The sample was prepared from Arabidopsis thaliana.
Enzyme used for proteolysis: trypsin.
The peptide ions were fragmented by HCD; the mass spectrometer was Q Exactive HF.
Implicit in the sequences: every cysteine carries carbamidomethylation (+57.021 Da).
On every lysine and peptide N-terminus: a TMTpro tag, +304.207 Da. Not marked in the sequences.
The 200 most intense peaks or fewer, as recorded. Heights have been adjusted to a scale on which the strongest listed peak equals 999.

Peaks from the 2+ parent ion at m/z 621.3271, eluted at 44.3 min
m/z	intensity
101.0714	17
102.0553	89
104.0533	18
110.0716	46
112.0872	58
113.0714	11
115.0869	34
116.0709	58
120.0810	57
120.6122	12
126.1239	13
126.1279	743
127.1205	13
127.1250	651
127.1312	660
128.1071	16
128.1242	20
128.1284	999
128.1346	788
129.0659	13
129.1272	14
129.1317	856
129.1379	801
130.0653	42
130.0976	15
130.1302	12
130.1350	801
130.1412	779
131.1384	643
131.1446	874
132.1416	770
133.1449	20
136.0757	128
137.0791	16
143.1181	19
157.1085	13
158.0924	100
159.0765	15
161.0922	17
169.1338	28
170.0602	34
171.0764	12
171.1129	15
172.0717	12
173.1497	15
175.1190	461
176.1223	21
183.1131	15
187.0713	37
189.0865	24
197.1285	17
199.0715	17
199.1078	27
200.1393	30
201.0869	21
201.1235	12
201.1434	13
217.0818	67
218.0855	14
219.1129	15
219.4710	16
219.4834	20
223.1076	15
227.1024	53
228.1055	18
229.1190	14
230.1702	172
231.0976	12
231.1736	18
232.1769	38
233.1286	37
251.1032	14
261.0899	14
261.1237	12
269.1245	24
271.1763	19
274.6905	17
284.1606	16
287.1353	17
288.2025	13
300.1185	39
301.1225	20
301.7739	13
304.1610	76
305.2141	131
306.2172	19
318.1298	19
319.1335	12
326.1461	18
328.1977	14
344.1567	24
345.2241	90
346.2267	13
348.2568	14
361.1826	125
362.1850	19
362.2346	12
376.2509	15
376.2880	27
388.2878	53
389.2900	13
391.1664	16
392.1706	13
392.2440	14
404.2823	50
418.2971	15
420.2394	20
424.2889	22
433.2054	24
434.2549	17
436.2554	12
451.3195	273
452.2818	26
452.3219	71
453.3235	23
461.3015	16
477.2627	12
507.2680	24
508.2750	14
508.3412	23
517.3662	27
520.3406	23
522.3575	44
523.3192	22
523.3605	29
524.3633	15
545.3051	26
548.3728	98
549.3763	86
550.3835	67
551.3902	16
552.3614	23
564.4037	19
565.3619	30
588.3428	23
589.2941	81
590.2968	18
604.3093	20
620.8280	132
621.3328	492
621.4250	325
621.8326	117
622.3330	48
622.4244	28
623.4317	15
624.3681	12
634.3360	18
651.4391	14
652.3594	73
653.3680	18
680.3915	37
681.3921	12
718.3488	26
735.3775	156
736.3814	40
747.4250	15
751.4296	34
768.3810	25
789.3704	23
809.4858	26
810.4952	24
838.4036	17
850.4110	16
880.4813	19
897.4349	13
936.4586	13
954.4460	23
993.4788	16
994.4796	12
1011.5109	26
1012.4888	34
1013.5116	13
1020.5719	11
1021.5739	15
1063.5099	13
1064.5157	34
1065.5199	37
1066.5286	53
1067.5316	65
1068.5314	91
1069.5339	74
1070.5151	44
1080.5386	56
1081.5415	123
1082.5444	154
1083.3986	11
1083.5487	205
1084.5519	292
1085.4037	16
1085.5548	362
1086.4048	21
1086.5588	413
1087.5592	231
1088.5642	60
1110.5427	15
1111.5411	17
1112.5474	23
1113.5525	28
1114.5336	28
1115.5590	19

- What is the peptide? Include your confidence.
  #1 SDNFEGLR, strong, 90%

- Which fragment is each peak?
  102.06 (immonium E), 112.09 (immonium R-NH3), 120.08 (immonium F), 126.12 (reporter), 126.13 (reporter), 127.12 (reporter), 127.13 (reporter), 127.13 (reporter), 128.12 (reporter), 128.13 (reporter), 128.13 (reporter), 129.13 (reporter), 129.13 (reporter), 129.14 (reporter), 130.13 (reporter), 130.14 (reporter), 130.14 (reporter), 131.14 (reporter), 131.14 (reporter), 132.14 (reporter), 133.14 (reporter), 157.11 (y1-H2O), 158.09 (y1-NH3), 175.12 (y1), 176.12 (y1 isotope), 271.18 (y2-NH3), 288.20 (y2), 305.21 (whole tag), 306.22 (whole tag isotope), 328.20 (y3-NH3), 345.22 (y3), 346.23 (y3 isotope), 392.24 (b1), 507.27 (b2), 508.28 (b2 isotope), 604.31 (y5-NH3), 718.35 (y6-NH3), 735.38 (y6), 736.38 (y6 isotope), 768.38 (b4), 850.41 (y7), 897.43 (b5), 954.45 (b6), 1067.53 (b7)
Further peaks fit a co-eluting peptide: FAEVEGER (2+, m/z 620.83): 304.16 (y2), 361.18 (y3), 523.32 (b2), 589.29 (y5), 652.36 (b3), 751.43 (b4), 789.37 (y7)